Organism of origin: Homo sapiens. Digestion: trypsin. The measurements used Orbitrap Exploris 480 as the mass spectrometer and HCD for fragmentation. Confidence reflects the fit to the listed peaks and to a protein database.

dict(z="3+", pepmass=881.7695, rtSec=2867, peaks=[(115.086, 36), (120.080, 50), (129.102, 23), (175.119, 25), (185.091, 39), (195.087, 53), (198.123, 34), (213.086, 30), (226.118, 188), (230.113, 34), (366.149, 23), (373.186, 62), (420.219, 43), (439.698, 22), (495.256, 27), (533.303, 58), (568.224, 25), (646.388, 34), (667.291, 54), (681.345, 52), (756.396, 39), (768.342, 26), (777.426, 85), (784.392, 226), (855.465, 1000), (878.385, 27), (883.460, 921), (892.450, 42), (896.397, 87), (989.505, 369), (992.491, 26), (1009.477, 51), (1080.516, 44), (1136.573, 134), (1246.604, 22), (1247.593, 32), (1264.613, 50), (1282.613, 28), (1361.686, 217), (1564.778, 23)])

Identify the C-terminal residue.
Arginine, symbol R.

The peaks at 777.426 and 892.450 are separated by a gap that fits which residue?
The residue matching the gap of 115.024 is aspartate (D), residue mass 115.027.

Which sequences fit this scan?
GHNGW(+15.99)VTQIATTPQFPDMILSASR
Probability correct: 90%

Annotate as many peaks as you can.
{"y1": 175.12, "y4": 420.22, "y5": 533.30, "y6": 646.39, "y7": 777.43, "y8": 892.45, "y9": 989.51, "y9++": 495.26, "y10": 1136.57, "y12": 1361.69, "y12++": 681.35, "b2": 195.09, "b4": 366.15, "b5": 568.22, "b6": 667.29, "b7": 768.34, "b8": 896.40, "b9": 1009.48, "b10": 1080.52, "b12": 1282.61, "y11-NH3": 1247.59, "b8-H2O": 878.39, "b8-H2O++": 439.70, "int(PQF)": 373.19, "imm F": 120.08}

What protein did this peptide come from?
Small ribosomal subunit protein RACK1 (RACK1, P63244), residues 13 to 36.

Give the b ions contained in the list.
b2, b4, b5, b6, b7, b8, b9, b10 and b12.

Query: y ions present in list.
y1, y4, y5, y6, y7, y8, y9, y10 and y12.